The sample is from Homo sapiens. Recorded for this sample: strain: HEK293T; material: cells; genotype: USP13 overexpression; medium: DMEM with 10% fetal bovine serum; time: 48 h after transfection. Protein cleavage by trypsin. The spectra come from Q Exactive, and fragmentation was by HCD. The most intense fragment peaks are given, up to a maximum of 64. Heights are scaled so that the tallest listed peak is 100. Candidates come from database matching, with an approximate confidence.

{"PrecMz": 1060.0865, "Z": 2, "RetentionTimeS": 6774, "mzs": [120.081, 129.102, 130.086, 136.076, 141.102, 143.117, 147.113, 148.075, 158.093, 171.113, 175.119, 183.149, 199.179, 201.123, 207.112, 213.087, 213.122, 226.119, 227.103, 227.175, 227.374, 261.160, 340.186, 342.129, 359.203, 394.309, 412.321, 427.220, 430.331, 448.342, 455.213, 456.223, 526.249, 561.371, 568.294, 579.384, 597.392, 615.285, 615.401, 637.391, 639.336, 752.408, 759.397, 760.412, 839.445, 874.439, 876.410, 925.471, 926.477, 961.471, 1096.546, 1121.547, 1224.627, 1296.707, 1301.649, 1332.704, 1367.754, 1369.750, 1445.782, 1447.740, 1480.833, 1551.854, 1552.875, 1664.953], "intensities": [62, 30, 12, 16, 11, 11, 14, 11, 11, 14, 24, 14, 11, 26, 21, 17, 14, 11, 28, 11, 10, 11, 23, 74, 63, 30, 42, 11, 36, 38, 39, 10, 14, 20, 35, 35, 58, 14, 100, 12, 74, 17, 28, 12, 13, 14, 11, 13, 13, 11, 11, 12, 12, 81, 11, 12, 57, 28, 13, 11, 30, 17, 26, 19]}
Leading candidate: N(deam)PEILAIAPVLLDALTDPSR (confidence 98%)
Mods: deamidation on N1
Theoretical neutral mass: 2118.1572 Da
Explained intensity: 41%
Measured neutral mass: 2118.158 Da
Stretches of unproven order: N1-P2, P9-L12, A14-D17, P18-S19
Annotated peaks: 158.093: y1-NH3; 175.119: y1; 213.087: b2; 340.186: PEI internal; 342.129: b3; 359.203: y3; 427.220: a4; 455.213: b4; 456.223: y4-H2O; 568.294: b5; 637.391: PEILAI internal; 639.336: b6; 752.408: b7; 759.397: y7; 874.439: y8; 1296.707: y12; 1367.754: y13; 1480.833: y14; 1551.854: y15; 1664.953: y16